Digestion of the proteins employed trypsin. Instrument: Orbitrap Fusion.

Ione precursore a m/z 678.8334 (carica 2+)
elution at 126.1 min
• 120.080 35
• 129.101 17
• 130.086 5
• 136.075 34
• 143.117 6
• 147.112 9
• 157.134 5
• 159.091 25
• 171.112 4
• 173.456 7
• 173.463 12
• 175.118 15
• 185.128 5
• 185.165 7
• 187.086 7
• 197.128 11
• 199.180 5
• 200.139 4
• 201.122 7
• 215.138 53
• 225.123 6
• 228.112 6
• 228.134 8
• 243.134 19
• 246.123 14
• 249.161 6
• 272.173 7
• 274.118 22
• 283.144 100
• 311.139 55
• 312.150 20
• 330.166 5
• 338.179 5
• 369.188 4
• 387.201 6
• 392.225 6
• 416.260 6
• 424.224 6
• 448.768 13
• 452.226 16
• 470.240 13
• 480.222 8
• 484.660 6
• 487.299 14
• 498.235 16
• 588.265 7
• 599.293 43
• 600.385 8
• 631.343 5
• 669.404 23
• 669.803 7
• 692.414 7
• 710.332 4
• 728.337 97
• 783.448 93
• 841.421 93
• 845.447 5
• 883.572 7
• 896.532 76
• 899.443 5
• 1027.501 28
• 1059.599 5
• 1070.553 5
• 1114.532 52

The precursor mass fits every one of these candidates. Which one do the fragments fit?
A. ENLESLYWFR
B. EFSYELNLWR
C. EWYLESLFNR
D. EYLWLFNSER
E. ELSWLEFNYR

Option: E; peptide: ELSWLEFNYR.

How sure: confident, 99%
Annotation:
120.080 imm F
136.075 imm Y
159.091 imm W
175.118 y1
201.122 int LS
215.138 a2
225.123 b2-H2O
243.134 b2
246.123 int SW-CO
274.118 int SW
330.166 b3
338.179 y2
387.201 int LSW
452.226 y3
498.235 b4-H2O
599.293 y4
710.332 y5-H2O
728.337 y5
841.421 y6
1027.501 y7
1114.532 y8